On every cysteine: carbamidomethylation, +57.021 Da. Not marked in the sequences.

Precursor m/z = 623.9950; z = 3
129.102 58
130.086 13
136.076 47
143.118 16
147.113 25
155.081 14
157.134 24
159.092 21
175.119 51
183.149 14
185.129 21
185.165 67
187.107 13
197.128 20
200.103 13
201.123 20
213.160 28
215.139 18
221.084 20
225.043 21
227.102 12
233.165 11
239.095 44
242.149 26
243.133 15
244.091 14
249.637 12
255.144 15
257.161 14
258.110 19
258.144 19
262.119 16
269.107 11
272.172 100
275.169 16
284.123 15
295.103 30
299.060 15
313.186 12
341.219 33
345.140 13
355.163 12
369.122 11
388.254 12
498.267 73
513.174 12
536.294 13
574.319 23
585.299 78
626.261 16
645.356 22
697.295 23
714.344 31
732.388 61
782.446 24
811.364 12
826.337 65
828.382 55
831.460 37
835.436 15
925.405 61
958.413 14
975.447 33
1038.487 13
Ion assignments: y2 (272.172); y5 (585.299); y4 (498.267); a2 (185.165); y7 (828.382); y1 (175.119); b3 (341.219); y8 (975.447); y6 (714.344); b2 (213.160); b7 (782.446); y2-NH3 (255.144); int. QLA (313.186); y7-NH3 (811.364); y4²⁺ (249.637)
Top candidate: VIQLAQELFNESPEPR
ID confidence: firm
Runners-up: none found
Modifications: none
Molecular formula: C83H132N22O27
Calculated mass: 1868.9632 Da
Matched intensity: 37%

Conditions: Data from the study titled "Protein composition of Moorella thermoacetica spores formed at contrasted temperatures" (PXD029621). The analysed material came from Moorella thermoacetica ATCC 39073. Conditions of this sample: strain: ATCC 39073; material: spores; treatment: sporulation at 55 °C; medium: meat liver agar; extract: total spore protein extract. The proteins were cleaved with trypsin. Measured on Exactive Plus (HCD).